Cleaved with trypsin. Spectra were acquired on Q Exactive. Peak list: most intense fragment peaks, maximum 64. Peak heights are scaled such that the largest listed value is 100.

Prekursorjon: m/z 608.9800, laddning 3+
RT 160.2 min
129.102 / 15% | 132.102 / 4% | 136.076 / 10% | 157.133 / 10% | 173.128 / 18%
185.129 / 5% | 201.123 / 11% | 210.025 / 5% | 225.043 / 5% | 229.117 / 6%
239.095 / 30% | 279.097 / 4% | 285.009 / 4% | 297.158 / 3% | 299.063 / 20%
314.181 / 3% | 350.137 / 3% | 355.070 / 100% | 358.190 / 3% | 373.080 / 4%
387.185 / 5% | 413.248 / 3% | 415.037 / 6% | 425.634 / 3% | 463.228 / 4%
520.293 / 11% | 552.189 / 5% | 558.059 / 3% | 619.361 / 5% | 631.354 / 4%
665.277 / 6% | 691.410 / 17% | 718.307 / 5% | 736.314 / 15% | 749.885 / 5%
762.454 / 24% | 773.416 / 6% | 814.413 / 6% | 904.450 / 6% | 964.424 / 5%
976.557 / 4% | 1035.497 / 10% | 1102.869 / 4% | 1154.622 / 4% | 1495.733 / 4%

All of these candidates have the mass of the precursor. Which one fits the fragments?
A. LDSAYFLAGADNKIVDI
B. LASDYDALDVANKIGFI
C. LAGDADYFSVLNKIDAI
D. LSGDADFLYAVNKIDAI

B; LASDYDALDVANKIGFI.

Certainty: 0.90
What each peak is:
mz,ion
132.10,y1
691.41,y6
762.45,y7
976.56,y9
185.13,b2
387.19,b4
665.28,b6
736.31,b7
964.42,b9
718.31,b7-H2O
157.13,a2
314.18,int. ANK
350.14,int. YDA
413.25,int. VANK
136.08,immonium Y